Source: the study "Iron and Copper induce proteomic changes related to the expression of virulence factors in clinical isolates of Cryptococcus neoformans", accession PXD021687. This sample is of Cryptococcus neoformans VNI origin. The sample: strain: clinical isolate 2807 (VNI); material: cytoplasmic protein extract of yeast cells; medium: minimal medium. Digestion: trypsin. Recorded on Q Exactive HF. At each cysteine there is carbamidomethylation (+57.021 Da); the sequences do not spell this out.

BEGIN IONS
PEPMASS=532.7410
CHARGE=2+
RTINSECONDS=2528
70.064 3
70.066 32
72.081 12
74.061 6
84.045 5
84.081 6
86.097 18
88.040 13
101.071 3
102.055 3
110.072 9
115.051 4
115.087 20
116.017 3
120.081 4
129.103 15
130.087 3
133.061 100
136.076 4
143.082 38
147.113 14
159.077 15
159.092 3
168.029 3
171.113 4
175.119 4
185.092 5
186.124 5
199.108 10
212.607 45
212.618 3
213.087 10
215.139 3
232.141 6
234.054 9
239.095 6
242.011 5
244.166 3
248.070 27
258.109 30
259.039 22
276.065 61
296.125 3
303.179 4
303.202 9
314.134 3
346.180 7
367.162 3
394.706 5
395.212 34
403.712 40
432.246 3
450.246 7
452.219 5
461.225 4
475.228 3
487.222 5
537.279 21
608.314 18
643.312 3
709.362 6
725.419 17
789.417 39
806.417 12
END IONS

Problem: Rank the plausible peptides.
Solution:
* DCPM(ox)LEGVK - very high, 99%

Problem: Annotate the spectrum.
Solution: 70.066 [imm P]; 72.081 [imm V]; 84.045 [imm E-H2O]; 84.081 [imm K-NH3]; 86.097 [imm L/I]; 88.040 [a1]; 102.055 [imm E]; 129.103 [y1-H2O]; 130.087 [y1-NH3]; 147.113 [y1]; 248.070 [a2]; 276.065 [b2]; 303.202 [y3]; 395.212 [y7^2]; 432.246 [y4]; 475.228 [y8^2]; 487.222 [int. PM(ox)LE]; 643.312 [int. PM(ox)LEGV]; 725.419 [y7-CH4SO]; 789.417 [y7]

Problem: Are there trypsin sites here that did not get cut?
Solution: None.

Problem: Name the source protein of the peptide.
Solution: Large subunit ribosomal protein L9e (CNAG_00034, J9VDR3), residues 126 to 134.